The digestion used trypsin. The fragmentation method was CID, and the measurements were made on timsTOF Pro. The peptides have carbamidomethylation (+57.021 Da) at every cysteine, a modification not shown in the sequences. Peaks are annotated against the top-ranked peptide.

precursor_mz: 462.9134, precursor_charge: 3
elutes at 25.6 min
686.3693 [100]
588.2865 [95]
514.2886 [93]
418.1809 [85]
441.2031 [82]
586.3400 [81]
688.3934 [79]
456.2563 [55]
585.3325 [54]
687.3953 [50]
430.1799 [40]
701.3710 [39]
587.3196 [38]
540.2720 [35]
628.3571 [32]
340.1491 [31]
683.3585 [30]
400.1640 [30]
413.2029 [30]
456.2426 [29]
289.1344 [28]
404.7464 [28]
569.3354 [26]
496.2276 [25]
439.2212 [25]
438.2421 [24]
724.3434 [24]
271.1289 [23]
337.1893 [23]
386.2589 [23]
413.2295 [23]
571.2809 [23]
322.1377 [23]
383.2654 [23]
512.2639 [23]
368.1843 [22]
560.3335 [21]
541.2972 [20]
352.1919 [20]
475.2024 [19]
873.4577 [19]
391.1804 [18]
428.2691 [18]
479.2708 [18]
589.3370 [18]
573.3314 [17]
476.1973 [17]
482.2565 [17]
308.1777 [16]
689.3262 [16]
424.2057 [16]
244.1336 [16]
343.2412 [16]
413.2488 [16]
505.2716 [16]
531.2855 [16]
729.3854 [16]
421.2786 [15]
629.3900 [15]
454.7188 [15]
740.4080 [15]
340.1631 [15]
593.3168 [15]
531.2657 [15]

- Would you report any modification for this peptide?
  The answer is no.

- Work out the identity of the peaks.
  y4 at 514.29 | y5 at 585.33 | y6 at 686.37 | b2 at 289.13 | b3 at 418.18 | b4 at 531.27 | b5 at 588.29 | b6 at 701.37 | b8 at 873.46 | b10++ at 571.28 | y10-NH3++ at 541.30 | b2-H2O at 271.13 | b3-H2O at 400.16 | b6-H2O at 683.36 | int. AMH at 340.15

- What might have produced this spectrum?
  CKELGITAMHVK
Confidence: almost certain, 99%

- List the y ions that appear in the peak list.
  y4, y5 and y6.